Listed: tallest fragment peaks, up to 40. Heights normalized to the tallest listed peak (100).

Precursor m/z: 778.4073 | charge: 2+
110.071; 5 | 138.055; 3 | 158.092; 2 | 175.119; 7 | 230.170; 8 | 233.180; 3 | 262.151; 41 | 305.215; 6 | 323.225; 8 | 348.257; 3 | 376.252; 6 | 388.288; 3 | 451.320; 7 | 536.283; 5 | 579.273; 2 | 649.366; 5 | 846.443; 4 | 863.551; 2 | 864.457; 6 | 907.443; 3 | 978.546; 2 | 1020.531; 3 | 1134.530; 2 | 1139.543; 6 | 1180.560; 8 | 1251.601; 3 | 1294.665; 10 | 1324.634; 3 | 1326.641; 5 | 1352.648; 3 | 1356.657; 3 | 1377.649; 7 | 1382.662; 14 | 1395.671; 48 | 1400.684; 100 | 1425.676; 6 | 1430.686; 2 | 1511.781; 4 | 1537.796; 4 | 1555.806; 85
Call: [TMTpro]-AC[Carbamidomethyl]LQSLTTDSR (confidence 99%)
Mods: a TMTpro tag on the N-terminus and carbamidomethylation on C2 | Formula: C57[13C]7H111N17[15N]2O23S | Monoisotopic mass: 1554.7996 Da | Precursor mass error: +0.3 ppm | Bonds covered: 7 of 10
Assignments: 158.092 (y1-NH3), 175.119 (y1), 262.151 (y2), 305.215 (tag ion), 348.257 (a1), 376.252 (b1), 536.283 (b2), 579.273 (y5), 649.366 (b3), 846.443 (b5-H2O), 864.457 (b5), 907.443 (y8), 1020.531 (y9), 1180.560 (y10), 1294.665 (b9), 1555.806 (prec)

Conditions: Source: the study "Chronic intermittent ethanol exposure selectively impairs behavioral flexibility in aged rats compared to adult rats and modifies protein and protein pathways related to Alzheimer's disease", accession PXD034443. Sample species: Rattus norvegicus. Digest: trypsin. Instrument | Q Exactive HF.